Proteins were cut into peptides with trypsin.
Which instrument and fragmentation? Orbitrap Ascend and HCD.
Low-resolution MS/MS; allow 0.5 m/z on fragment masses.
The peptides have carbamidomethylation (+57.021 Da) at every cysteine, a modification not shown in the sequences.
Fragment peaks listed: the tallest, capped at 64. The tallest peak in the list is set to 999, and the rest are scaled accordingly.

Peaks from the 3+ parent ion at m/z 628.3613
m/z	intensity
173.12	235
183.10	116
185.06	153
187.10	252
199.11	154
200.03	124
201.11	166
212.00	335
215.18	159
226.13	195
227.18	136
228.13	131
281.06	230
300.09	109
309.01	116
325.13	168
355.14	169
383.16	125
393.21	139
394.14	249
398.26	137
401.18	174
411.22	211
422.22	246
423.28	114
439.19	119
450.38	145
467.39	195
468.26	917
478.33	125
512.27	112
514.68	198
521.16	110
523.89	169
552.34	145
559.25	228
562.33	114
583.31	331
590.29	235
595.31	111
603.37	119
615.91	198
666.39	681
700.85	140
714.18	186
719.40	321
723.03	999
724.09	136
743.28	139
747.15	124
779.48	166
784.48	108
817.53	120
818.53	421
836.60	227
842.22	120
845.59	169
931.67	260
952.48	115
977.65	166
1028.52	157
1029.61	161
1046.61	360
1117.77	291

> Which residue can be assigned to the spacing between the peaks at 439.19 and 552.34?
The difference is 113.15, which corresponds to leucine or isoleucine (L/I), residue mass 113.08.

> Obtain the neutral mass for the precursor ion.
Multiplying (m/z − 1.00728) by 3 gives a neutral mass of 1882.062 Da.

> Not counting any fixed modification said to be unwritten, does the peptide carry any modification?
Yes, it bears a heavy SILAC label on K13 and a heavy SILAC label on R18.

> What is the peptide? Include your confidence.
GGPNIITLADIVK[Label:13C(6)15N(2)]DPVSR[Label:13C(6)15N(4)]
Match confidence: very high, 99%

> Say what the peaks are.
| m/z | ion |
|---|---|
| 185.06 | y1 |
| 468.26 | y4 |
| 583.31 | y5 |
| 719.40 | y6 |
| 818.53 | y7 |
| 931.67 | y8 |
| 1046.61 | y9 |
| 523.89 | y9 2+ |
| 1117.77 | y10 |
| 559.25 | y10 2+ |
| 615.91 | y11 2+ |
| 666.39 | y12 2+ |
| 723.03 | y13 2+ |
| 779.48 | y14 2+ |
| 836.60 | y15 2+ |
| 212.00 | b3 |
| 439.19 | b5 |
| 552.34 | b6 |
| 952.48 | b10 |
| 1029.61 | y9-NH3 |
| 422.22 | b5-NH3 |
| 411.22 | a5 or y11 3+ |

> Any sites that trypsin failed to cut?
No site was missed.